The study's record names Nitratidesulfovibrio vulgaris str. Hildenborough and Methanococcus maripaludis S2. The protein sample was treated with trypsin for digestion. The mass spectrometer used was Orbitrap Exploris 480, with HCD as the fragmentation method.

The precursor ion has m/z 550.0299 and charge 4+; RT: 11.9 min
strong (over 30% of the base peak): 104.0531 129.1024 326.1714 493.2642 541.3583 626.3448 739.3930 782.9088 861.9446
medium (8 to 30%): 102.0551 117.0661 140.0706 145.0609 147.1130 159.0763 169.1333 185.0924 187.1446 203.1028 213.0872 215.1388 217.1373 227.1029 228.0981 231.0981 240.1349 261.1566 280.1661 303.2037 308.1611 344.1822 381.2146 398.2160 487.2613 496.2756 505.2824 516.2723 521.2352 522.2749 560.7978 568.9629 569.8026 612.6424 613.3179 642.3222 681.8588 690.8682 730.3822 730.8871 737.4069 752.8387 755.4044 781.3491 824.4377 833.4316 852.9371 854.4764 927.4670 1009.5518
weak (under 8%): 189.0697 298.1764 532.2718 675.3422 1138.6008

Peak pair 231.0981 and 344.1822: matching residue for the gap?
The spacing of 113.0841 matches leucine or isoleucine (L/I), whose residue mass is 113.0841.

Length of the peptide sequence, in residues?
20 amino acid residues.

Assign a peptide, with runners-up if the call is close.
ETIMGTSPEIEGKSPNKHNK
Match confidence: confident
Could also be: none close

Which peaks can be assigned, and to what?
[(102.06, "a1"), (104.05, "Imm-M"), (129.10, "y1-H2O"), (147.11, "y1"), (159.08, "int GT"), (185.09, "int SP"), (187.14, "int TI-CO"), (189.07, "int MG"), (203.10, "a2"), (213.09, "b2-H2O"), (215.14, "int TI"), (227.10, "int PE"), (231.10, "b2"), (261.16, "y2"), (326.17, "b3-H2O"), (344.18, "b3"), (398.22, "y3"), (493.26, "y13^3+"), (496.28, "y9-H2O^2+"), (505.28, "y9^2+"), (522.27, "y14^3+"), (560.80, "y10-H2O^2+"), (569.80, "y10^2+"), (626.34, "y11^2+"), (681.86, "y12-H2O^2+"), (690.87, "y12^2+"), (730.38, "y13-H2O^2+"), (730.89, "y13-H2O^2+ isotope"), (737.41, "y6"), (739.39, "y13^2+"), (782.91, "y14^2+"), (824.44, "y7"), (833.43, "y15^2+"), (852.94, "y16-H2O^2+"), (861.94, "y16^2+"), (927.47, "y17^2+"), (1009.55, "y9"), (1138.60, "y10")]